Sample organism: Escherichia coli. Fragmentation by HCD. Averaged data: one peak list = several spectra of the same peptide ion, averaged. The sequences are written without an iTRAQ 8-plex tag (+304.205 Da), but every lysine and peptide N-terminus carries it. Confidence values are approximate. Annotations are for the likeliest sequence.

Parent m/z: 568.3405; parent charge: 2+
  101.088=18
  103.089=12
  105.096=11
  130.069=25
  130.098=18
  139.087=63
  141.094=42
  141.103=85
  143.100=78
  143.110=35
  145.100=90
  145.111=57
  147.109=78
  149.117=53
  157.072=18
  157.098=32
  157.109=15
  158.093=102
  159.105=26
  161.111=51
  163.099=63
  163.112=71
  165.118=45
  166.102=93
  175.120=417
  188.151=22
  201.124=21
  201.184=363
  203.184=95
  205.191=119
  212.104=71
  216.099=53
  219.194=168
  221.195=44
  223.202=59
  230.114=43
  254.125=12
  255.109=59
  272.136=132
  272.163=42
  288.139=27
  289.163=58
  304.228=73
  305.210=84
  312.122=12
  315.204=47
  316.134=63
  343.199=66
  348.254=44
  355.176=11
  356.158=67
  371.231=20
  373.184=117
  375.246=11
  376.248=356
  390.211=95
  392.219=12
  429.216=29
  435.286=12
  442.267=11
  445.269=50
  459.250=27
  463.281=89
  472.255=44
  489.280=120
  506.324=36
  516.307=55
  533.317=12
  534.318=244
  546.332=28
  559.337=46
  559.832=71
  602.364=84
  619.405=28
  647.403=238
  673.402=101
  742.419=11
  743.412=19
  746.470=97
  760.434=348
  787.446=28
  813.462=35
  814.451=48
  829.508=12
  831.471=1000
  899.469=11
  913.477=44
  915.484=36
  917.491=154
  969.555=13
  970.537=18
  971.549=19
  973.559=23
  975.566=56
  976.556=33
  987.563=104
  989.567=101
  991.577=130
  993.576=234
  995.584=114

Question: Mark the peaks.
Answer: 157.109 (y1-H2O+), 158.093 (y1-NH3+), 175.120 (y1+), 272.136 (y2-NH3+), 272.163 (int SAI), 289.163 (y2+), 305.210 (whole tag), 348.254 (a1+), 371.231 (int SAIV), 373.184 (y3-NH3+), 376.248 (b1+), 390.211 (y3+), 435.286 (a2+), 445.269 (b2-H2O+), 463.281 (b2+), 472.255 (y4-NH3+), 489.280 (y4+), 506.324 (a3+), 516.307 (b3-H2O+), 534.318 (b3+), 559.337 (precursor-H2O++), 559.832 (precursor-NH3++), 602.364 (y5+), 619.405 (a4+), 647.403 (b4+), 673.402 (y6+), 742.419 (y7-H2O+), 743.412 (y7-NH3+), 746.470 (b5+), 760.434 (y7+), 829.508 (b6-H2O+)

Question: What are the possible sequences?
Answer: ASAIVTNR (prob. 99%)

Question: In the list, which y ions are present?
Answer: y1, y2, y3, y4, y5, y6 and y7.

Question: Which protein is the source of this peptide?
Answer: Phosphoenolpyruvate synthase (ppsA, P23538), residues 408 to 415.

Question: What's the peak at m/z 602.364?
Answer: The m/z 602.364 peak is y5+, meaning the last 5 residues (IVTNR), charge 1+.

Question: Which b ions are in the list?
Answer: b1, b2, b3, b4 and b5.